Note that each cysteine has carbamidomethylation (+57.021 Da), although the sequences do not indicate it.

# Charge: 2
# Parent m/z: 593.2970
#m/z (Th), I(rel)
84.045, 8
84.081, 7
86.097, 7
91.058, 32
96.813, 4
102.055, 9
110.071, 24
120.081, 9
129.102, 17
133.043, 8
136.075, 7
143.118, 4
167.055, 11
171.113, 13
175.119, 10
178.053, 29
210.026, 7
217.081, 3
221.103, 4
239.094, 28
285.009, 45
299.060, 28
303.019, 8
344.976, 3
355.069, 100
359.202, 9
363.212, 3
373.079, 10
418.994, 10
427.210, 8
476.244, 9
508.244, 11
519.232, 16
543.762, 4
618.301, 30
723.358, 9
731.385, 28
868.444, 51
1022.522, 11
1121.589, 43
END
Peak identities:
ion	m/z
imm(L/I)	86.097
imm(H)	110.071
imm(C(cam))	133.043
a2	143.118
b2	171.113
y1	175.119
y3	359.202
y8-CH4SO 2+	476.244
y8 2+	508.244
y4	519.232
y9 2+	543.762
y5	618.301
y6	731.385
y7	868.444
y9-CH4SO	1022.522
Best candidate: VAM[Oxidation]HLVCPSR (confidence 0.99)
Precursor mass error: +0.0 ppm | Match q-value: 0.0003 | Source protein: Beta-1,4-glucuronyltransferase 1 (B4GAT1, O43505) | Location: 153-162 | Precursor neutral mass: 1184.579 Da | Stretches of unproven order: P8-S9

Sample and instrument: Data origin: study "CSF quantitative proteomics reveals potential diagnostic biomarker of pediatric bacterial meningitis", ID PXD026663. Species sampled: Homo sapiens. The sample: material: cerebrospinal fluid. Digested with trypsin. The instrument in this experiment was Q Exactive. Charge deconvolution was applied to those fragments whose charge was readable.